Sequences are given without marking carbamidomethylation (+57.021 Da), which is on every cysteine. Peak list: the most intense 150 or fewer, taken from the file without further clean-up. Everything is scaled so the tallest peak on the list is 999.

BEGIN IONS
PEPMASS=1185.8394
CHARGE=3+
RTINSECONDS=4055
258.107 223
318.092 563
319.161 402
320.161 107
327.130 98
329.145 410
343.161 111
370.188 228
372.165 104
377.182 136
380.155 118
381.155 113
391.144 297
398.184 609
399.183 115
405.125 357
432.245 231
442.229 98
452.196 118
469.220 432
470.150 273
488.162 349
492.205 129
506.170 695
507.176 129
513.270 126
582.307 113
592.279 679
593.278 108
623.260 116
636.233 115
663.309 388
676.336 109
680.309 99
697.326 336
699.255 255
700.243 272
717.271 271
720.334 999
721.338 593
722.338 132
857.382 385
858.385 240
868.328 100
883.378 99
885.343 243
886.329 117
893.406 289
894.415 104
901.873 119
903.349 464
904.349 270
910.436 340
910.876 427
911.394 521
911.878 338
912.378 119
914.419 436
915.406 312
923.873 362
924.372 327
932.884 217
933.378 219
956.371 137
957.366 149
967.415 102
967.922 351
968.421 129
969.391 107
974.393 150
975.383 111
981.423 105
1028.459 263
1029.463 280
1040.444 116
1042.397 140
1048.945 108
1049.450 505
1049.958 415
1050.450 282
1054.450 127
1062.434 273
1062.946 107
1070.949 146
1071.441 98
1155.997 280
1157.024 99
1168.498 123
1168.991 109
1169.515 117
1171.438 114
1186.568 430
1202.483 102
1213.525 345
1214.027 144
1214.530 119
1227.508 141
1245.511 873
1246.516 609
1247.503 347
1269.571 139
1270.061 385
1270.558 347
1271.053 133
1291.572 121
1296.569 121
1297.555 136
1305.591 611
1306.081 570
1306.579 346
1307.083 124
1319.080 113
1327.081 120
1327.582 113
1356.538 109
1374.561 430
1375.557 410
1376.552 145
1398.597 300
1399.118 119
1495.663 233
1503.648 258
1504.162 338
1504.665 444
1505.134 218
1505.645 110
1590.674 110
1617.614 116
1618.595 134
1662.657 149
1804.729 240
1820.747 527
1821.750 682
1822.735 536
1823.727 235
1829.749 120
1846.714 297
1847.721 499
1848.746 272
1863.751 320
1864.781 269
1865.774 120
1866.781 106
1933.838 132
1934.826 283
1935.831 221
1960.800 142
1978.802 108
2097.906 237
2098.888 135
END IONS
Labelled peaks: none
Ranked matches: no confident match
Precursor neutral mass: 3554.496 Da

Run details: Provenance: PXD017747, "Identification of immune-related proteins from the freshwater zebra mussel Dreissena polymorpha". The analysed material came from Dreissena polymorpha. Digestion protease: trypsin. The instrument used was Q Exactive HF.